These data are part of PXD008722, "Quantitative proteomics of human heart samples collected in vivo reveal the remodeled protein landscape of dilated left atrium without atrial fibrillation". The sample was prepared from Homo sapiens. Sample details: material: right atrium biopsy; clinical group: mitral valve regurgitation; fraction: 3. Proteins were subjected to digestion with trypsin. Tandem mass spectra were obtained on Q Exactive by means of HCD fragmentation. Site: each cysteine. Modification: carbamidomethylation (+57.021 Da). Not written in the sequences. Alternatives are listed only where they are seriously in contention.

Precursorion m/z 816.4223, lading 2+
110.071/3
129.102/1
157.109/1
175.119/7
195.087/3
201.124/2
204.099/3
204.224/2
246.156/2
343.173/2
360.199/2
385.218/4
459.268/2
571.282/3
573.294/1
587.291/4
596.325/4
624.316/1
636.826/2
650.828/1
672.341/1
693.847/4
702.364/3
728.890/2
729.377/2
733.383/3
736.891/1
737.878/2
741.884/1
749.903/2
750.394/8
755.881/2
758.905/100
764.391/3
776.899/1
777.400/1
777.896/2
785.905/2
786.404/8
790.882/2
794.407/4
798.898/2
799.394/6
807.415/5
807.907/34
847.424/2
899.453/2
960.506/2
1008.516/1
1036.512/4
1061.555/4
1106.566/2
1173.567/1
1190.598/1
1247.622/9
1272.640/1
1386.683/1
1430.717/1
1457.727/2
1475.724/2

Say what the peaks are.
110.071,immonium H
157.109,y1-H2O
175.119,y1
201.124,a2
246.156,y2
343.173,y3-NH3
360.199,y3
385.218,b3
459.268,y4
571.282,b5
587.291,b10^2
596.325,y5
624.316,y11^2
636.826,b11^2
693.847,b12^2
702.364,y12^2
733.383,y6
749.903,y13-H2O^2
750.394,y13-NH3^2
758.905,y13^2
807.415,parent-H2O^2
807.907,parent-NH3^2
847.424,y7
899.453,b8
960.506,y8
1008.516,a9
1036.512,b9
1061.555,y9
1173.567,b10
1190.598,y10
1247.622,y11
1272.640,b11
1386.683,b12
1457.727,b13

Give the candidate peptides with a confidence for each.
DIRGETLNHHVNAR
ID confidence: secure
Close rivals: none close

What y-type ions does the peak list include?
y1, y2, y3, y4, y5, y6, y7, y8, y9, y10, y11, y12 and y13.

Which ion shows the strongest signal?
Ion y13^2 is the peak at m/z 758.905: the last 13 residues (IRGETLNHHVNAR), charge 2+.

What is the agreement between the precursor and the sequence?
The calculated m/z comes out at 816.4217, for an error of +0.8 ppm.

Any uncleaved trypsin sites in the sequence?
Missed sites: 1, after R3.